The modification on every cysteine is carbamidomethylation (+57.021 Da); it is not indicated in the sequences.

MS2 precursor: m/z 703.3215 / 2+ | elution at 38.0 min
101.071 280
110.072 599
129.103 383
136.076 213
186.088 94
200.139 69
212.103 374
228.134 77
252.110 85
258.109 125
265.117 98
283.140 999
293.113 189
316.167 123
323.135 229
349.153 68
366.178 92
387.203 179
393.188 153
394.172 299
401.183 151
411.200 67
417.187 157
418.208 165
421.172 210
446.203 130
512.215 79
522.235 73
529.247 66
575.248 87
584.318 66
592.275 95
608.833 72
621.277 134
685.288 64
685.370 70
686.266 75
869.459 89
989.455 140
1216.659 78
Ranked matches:
* KALQECMQHNF - 45%
* anything else - 55%
Observed mass: 1404.628 Da
Marked peaks: 101.07: Imm-Q, 110.07: Imm-H, 200.14: b2, 417.19: y3, 989.46: b8

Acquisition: The sample was digested using trypsin. Instrument: Q Exactive HF, HCD.